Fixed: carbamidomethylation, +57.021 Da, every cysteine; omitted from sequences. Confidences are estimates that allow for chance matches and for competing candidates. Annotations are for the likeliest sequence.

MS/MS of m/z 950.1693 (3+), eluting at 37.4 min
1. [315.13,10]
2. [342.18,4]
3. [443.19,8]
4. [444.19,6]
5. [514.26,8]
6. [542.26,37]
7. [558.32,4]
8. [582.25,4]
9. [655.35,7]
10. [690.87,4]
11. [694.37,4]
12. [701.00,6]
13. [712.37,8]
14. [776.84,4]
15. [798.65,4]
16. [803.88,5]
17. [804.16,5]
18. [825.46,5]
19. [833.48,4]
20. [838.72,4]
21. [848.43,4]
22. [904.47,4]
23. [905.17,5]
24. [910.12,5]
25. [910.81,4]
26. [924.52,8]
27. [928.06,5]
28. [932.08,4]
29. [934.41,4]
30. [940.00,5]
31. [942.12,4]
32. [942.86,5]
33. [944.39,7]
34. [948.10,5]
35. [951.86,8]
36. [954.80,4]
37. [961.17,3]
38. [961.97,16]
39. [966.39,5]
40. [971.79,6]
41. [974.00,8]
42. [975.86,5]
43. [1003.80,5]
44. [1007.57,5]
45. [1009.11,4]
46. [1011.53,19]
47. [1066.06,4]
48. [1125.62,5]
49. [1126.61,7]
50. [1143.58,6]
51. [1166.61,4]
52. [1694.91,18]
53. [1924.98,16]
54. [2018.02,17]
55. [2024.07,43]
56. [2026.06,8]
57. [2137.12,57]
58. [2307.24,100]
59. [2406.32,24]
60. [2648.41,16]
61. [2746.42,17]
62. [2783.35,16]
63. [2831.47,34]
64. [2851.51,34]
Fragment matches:
m/z 655.35: y12 2+
m/z 690.87: y13 2+ +A
m/z 1694.91: y17
m/z 1924.98: y19 +TE
m/z 2024.07: y20 +V
m/z 2137.12: y21 +I
m/z 1125.62: y22 2+ +L
m/z 2307.24: y23 +G
m/z 2406.32: y24 +V
m/z 2648.41: y26 +NQ
m/z 315.13: b3 +AEN
m/z 443.19: b4 +Q
m/z 542.26: b5 +V
m/z 712.37: b7 +GL
m/z 825.46: b8 +I
m/z 924.52: b9 +V
m/z 582.25: b6-NH3
m/z 1007.57: b10-H2O
m/z 514.26: a5
m/z 342.18: NQV internal
Best candidate: AENQVGLIVTEGTGVARPASLNDANVPR (good)
Precursor error: +0.8 ppm
Explained intensity: 53%
Measured neutral mass: 2847.486 Da

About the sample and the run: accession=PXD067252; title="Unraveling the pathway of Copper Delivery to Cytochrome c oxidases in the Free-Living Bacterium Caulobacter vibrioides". Sampled organism(s): Caulobacter vibrioides NA1000. Recorded for this sample: strain: NA1000; material: whole cells. Enzyme: trypsin. Run on timsTOF Pro.